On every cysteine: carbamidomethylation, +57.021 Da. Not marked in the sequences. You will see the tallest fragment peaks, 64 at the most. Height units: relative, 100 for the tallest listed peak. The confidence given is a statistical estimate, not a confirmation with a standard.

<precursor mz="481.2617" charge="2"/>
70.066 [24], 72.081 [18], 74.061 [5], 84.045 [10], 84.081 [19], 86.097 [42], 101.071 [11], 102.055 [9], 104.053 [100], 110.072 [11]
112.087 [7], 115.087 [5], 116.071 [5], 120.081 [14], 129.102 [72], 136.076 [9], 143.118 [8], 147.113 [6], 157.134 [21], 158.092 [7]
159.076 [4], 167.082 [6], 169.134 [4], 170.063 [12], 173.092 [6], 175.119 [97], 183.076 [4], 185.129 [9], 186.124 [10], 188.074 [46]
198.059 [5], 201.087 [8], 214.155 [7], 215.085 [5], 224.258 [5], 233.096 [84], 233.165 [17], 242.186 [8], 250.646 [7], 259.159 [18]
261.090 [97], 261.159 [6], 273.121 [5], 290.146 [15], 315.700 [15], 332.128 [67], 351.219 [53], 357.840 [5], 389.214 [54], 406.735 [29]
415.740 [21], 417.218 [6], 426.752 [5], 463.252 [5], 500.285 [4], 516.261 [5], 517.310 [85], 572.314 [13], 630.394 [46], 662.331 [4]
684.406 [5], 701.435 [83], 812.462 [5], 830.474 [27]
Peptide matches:
1) MEALKVDR	confident
Theoretical neutral mass: 960.5063 Da
Intensity explained: 76%
Cleavages seen: 7 of 7
Peptide ends: one end was not made by the enzyme
Residues whose order the peaks leave open: none
Matched peaks: 72.081 immonium V, 84.045 immonium E-H2O, 84.081 immonium K-NH3, 86.097 immonium L/I, 102.055 immonium E, 104.053 immonium M, 112.087 immonium R-NH3, 157.134 internal AL-CO, 158.092 y1-NH3, 173.092 internal EA-CO, 175.119 y1, 183.076 internal EA-H2O, 185.129 internal AL, 201.087 internal EA, 233.096 a2, 242.186 internal LK, 250.646 y4-NH3++, 259.159 y4++, 261.090 b2, 273.121 y2-NH3, 290.146 y2, 315.700 y5++, 332.128 b3, 351.219 y6++, 389.214 y3, 406.735 y7-H2O++, 415.740 y7++, 500.285 y4-NH3, 517.310 y4, 630.394 y5, 684.406 y6-NH3, 701.435 y6, 812.462 y7-H2O, 830.474 y7

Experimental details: The sample was taken from Streptomyces peucetius subsp. caesius. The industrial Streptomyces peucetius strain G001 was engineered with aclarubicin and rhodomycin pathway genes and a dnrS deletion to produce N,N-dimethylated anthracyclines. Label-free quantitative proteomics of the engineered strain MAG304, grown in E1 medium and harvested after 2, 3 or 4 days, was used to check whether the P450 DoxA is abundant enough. Enzyme used for proteolysis: trypsin. Acquired on Q Exactive HF with HCD.